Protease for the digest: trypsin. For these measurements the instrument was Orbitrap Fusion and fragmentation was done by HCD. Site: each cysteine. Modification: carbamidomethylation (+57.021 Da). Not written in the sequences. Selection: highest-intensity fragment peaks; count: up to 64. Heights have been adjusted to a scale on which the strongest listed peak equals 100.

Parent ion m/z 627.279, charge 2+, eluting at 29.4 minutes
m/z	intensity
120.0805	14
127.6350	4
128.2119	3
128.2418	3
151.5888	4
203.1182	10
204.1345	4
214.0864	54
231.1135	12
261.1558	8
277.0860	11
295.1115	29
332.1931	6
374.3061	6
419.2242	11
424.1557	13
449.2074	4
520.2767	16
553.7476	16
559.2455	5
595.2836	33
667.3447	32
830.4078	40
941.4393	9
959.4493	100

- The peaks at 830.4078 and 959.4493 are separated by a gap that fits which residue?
  It works out to 129.0415, which fits glutamate (E) (residue mass 129.0426).

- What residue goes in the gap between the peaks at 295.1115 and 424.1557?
  Gap 129.0442: glutamate (E), residue mass 129.0426.

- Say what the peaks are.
  y_2+ +GK 204.1345; y_3+ +G 261.1558; y_4+ +A 332.1931; y_5+ +S 419.2242; y_6+ +T 520.2767; y_7+ +F 667.3447; y_8+ +Y 830.4078; y_9+ +E 959.4493; y_10++ +M(+15.99) 553.7476; b_2+ +FM(+15.99) 295.1115; b_3+ +E 424.1557; y_9-H2O+ 941.4393; b_2-CH4SO+ 231.1135; precursor-CH4SO++ 595.2836; internal M(+15.99)E 277.0860; imm F 120.0805

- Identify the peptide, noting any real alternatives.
  FM(+15.99)EYFTSAGGK, almost certain

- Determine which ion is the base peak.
  m/z 959.4493 is identified as y_9+, representing the last 9 residues (EYFTSAGGK), charge 1+.

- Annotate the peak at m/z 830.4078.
  The signal at m/z 830.4078 is annotated y_8+: the last 8 residues (YFTSAGGK), charge 1+.